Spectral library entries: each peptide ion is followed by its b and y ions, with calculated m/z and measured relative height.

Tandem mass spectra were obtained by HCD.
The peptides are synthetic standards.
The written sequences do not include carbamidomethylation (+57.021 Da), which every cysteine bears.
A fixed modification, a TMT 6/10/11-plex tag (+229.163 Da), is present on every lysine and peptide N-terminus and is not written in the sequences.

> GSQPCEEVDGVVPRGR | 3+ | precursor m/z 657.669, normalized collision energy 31
175.119: 3 = y1
232.140: 3 = y2
243.151: 7 = y4++
287.192: 1 = b1
292.685: 3 = y5++
342.219: 1 = y6++
370.730: 100 = y7++
374.224: 3 = b2
428.243: 3 = y8++
477.778: 9 = y9++
485.294: 6 = y4
502.282: 28 = b3
542.299: 6 = y10++
584.363: 5 = y5
606.820: 1 = y11++
735.362: 5 = y13++
740.453: 7 = y7
759.366: 5 = b5
855.480: 7 = y8
870.433: 2 = b14++
888.408: 7 = b6
898.944: 3 = b15++
954.548: 2 = y9
1017.451: 12 = b7
1116.519: 2 = b8
1231.546: 30 = b9
1288.568: 2 = b10
1387.636: 1 = b11
1486.704: 1 = b12

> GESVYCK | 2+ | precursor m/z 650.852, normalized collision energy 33
287.192: 21 = b1
376.276: 65 = y1
416.234: 91 = b2
503.266: 47 = b3
536.306: 46 = y2
602.335: 70 = b4
699.370: 100 = y3
765.398: 49 = b5
798.438: 22 = y4
885.470: 72 = y5
925.429: 19 = b6

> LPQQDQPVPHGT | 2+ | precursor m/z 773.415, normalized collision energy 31
314.146: 10 = y3
343.254: 22 = b1
411.199: 47 = y4
510.267: 1 = y5
568.366: 6 = b3
607.320: 5 = y6
685.375: 11 = b10++
696.424: 7 = b4
713.886: 10 = b11++
735.378: 2 = y7
811.451: 36 = b5
939.510: 44 = b6
1036.562: 18 = b7
1135.631: 100 = b8
1203.575: 15 = y11

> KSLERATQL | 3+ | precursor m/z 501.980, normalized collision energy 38
132.102: 61 = y1
260.160: 12 = y2
294.218: 41 = b1++
337.734: 29 = b2++
361.208: 5 = y3
394.276: 54 = b3++
458.797: 100 = b4++
536.848: 9 = b5++
588.346: 25 = y5
622.890: 30 = b7++
686.919: 11 = b8++
717.389: 12 = y6
830.473: 12 = y7
917.505: 29 = y8

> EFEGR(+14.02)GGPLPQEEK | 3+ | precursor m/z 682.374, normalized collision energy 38
359.213: 26 = b1
376.276: 35 = y1
381.713: 3 = y4++
430.240: 37 = y5++
431.735: 11 = b5++
460.245: 3 = b6++
488.756: 7 = b7++
505.318: 33 = y2
506.281: 10 = b2
537.282: 11 = b8++
593.825: 23 = b9++
634.361: 37 = y3
635.324: 27 = b3
642.351: 3 = b10++
705.899: 29 = y11++
706.380: 30 = b11++
762.419: 20 = y4
770.420: 5 = y12++
770.901: 18 = b12++
835.423: 13 = b13++
843.954: 21 = y13++
859.472: 100 = y5
972.556: 6 = y6
1069.609: 3 = y7
1126.631: 3 = y8
1183.652: 6 = y9
1186.642: 10 = b9
1411.753: 2 = b11